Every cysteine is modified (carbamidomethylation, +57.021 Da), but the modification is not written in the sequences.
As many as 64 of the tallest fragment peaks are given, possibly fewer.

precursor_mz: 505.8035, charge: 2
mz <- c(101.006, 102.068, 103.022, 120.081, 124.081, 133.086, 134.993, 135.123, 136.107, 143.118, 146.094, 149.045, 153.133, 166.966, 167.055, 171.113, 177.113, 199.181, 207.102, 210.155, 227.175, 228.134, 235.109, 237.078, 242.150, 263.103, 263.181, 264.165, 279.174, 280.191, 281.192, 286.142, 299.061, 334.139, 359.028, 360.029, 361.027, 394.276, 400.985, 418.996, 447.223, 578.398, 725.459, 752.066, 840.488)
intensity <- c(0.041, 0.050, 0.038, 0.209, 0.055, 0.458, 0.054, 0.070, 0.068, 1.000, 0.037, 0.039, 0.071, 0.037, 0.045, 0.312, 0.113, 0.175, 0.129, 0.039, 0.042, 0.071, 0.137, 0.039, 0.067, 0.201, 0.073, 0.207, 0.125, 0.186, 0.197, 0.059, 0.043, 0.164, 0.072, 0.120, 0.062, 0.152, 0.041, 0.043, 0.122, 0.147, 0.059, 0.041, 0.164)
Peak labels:
- 153.133: y1+ +K(+6)
- 281.192: y2+ +Q
- 394.276: y3+ +L
- 578.398: y5+ +AL
- 725.459: y6+ +F
- 840.488: y7+ +D
- 171.113: b2+ +GL
- 286.142: b3+ +D
- 135.123: y1-H2O+
- 136.107: y1-NH3+
- 263.181: y2-H2O+
- 264.165: y2-NH3+
- 143.118: a2+
- 199.181: int. LL-CO
- 227.175: int. LL
- 235.109: int. DF-CO
- 242.150: int. LQ
- 263.103: int. DF
- 334.139: int. DFA
- 447.223: int. LDFA
- 120.081: imm(F)
Possible identities:
1. GLDFALLQK(+6): confident, 99%
Calculated mass: 1009.5904 Da; Precursor mass error: +2.1 ppm; Matched intensity: 65%; Taxon: Mus musculus; Neutral mass: 1009.592 Da; Order not shown by the fragments: G1-L2, A5-L6

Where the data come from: Species: Mus musculus. Sample details: material: embryonic stem cells; silac mix: Tet1 FLAG IP (light) vs empty vector IP (heavy). The digestion used trypsin. Acquired on LTQ Orbitrap Velos with HCD.